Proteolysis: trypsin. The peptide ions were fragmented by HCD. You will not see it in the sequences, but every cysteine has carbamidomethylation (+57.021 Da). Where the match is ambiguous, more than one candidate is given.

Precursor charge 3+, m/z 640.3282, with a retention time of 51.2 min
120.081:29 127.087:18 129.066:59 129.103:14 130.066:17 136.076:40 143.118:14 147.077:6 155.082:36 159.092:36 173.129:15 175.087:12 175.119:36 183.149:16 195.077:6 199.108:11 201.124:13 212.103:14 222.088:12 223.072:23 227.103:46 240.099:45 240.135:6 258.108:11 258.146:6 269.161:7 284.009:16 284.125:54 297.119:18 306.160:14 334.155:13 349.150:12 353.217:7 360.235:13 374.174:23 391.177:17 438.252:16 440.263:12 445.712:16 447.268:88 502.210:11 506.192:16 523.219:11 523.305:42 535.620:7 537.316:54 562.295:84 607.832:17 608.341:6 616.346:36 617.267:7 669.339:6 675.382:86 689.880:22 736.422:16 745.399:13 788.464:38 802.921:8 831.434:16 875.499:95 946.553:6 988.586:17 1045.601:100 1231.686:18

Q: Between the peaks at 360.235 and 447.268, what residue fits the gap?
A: For a gap of 87.033, the match is serine (S), with residue mass 87.032.

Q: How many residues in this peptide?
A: Length: 17 residues.

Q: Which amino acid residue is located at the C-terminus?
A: R, that is, arginine.

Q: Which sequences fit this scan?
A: {"EQGPEFWGLSLIN[Deamidated]SGKR": "99%"}

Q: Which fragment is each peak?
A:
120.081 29 Imm-F
127.087 18 int. GP-CO
129.066 59 ?
129.103 14 ?
130.066 17 ?
136.076 40 ?
143.118 14 ?
147.077 6 ?
155.082 36 int. GP
159.092 36 Imm-W
173.129 15 int. LS-CO
175.087 12 ?
175.119 36 y1
183.149 16 ?
195.077 6 ?
199.108 11 int. PE-CO
201.124 13 int. LS
212.103 14 ?
222.088 12 ?
223.072 23 ?
227.103 46 int. PE
240.099 45 b2-H2O
240.135 6 int. GLS-H2O
258.108 11 b2
258.146 6 int. GLS
269.161 7 ?
284.009 16 ?
284.125 54 int. GPE
297.119 18 b3-H2O
306.160 14 int. FW-CO
334.155 13 int. FW
349.150 12 ?
353.217 7 ?
360.235 13 y3
374.174 23 int. PEF
391.177 17 int. FWG
438.252 16 y8++
440.263 12 ?
445.712 16 ?
447.268 88 y4
502.210 11 ?
506.192 16 ?
523.219 11 b5-H2O
523.305 42 y10++
535.620 7 y14+++
537.316 54 ?
562.295 84 y5
607.832 17 y11-NH3++
608.341 6 ?
616.346 36 y11++
617.267 7 ?
669.339 6 ?
675.382 86 y6
689.880 22 y12++
736.422 16 ?
745.399 13 y13-H2O++
788.464 38 y7
802.921 8 y14++
831.434 16 y15++
875.499 95 y8
946.553 6 ?
988.586 17 y9
1045.601 100 y10
1231.686 18 y11